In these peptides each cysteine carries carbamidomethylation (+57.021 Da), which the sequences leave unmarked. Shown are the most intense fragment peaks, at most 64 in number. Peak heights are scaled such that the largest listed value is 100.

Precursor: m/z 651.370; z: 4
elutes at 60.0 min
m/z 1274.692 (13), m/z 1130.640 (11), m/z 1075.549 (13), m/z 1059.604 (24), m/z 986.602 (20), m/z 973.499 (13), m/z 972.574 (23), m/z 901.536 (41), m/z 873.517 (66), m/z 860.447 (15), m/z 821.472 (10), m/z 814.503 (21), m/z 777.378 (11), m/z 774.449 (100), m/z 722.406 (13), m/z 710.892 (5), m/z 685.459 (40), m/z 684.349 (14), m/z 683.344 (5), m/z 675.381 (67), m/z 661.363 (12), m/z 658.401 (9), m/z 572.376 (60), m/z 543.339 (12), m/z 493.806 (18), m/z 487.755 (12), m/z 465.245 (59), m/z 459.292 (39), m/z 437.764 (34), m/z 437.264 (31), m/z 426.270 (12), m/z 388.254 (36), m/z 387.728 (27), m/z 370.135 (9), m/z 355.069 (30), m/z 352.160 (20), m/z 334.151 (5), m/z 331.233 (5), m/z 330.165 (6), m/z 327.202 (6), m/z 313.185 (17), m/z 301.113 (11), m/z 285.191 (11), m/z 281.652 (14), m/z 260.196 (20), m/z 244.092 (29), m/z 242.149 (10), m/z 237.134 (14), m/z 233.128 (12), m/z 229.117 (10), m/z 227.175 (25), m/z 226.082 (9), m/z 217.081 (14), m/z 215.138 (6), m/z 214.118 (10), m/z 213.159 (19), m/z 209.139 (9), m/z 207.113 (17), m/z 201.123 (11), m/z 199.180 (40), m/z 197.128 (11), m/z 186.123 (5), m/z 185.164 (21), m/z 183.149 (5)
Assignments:
185.16 internal LV-CO
186.12 internal VN-CO
199.18 internal IL-CO
201.12 internal DI-CO
209.14 a2+
213.16 internal LV
214.12 internal VN
217.08 internal SE
226.08 internal NE-H2O
227.18 internal IL
229.12 internal DI
233.13 b4++
237.13 b2+
242.15 internal LAG
244.09 internal NE
260.20 y2+
281.65 b5++
301.11 internal NEG
313.19 internal LAGA
327.20 internal LVN
330.17 internal SEI
331.23 y3+
334.15 b3-H2O+
352.16 b3+
387.73 b7++
388.25 y4+
426.27 internal VLVN
437.26 b8++
437.76 b8++ M+1
459.29 y5+
465.25 b4+
493.81 b9++
543.34 b10++
572.38 y6+
675.38 b6+
685.46 y7+
774.45 b7+
814.50 y8+
873.52 b8+
901.54 y9+
972.57 y10+
986.60 b9+
1059.60 y11+
1130.64 y12+
1274.69 y14+
Top candidate: HVDIPLVVLVNEGSASASEILAGAIK [99%]
Modifications: none | Intensity explained: 83% | Cleavages seen: 21 of 25 | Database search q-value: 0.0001 | Protein match: C-terminal processing peptidase-3. Serine peptidase. MEROPS family S41A (SAMN05660923_00983, A0A1H2V0N8) | Location: 294-319 | Species: Tepidimicrobium xylanilyticum | Order not fixed by the main ion series: H1-V2, N11-E12, G13-S14, I25-K26

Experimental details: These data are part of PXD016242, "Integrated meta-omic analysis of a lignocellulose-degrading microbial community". Sample details: organism: SEM1b microbial consortium (Ruminiclostridium thermocellum, Coprothermobacter proteolyticus, Methanothermobacter thermautotrophicus and others); material: cells from culture; medium: spruce cellulose medium; time: 18 h. The digest was prepared with trypsin. Fragmentation was carried out by HCD, with Q Exactive as the instrument.